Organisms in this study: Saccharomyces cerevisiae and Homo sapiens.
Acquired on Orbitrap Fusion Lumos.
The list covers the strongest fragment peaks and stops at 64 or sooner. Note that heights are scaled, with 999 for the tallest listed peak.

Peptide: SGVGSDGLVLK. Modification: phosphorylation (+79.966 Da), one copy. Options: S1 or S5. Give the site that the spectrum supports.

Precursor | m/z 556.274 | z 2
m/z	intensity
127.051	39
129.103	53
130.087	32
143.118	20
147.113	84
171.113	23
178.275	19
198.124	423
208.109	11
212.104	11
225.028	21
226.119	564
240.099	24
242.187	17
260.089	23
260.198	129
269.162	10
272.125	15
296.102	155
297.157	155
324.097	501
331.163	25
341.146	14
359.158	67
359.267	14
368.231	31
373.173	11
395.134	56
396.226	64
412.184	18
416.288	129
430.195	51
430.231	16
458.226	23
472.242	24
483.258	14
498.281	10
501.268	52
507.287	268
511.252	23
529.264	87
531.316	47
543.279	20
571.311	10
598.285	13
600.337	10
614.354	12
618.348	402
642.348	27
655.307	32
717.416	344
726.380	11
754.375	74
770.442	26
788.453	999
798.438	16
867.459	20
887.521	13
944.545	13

Modified at S1: S(ph)GVGSDGLVLK. S1, not S5, is consistent with b2 at 225.028, b3 at 324.097 and y8 at 788.453.

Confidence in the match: firm
Identified fragments: b2-H3PO4 = 127.051 | y1-H2O = 129.103 | y1-NH3 = 130.087 | int(GL-CO) = 143.118 | y1 = 147.113 | int(GL) = 171.113 | b2 = 225.028 | b3-H3PO4 = 226.119 | y2-H2O = 242.187 | int(GSD) = 260.089 | y2 = 260.198 | a3 = 296.102 | b3 = 324.097 | int(VGSD) = 359.158 | y3 = 359.267 | int(SDGL) = 373.173 | p-H3PO4 2+ = 507.287 | b8-H3PO4 = 655.307 | b9-H3PO4 = 754.375 | y8-H2O = 770.442 | y8 = 788.453 | b10-H3PO4 = 867.459 | y9 = 887.521 | y10 = 944.545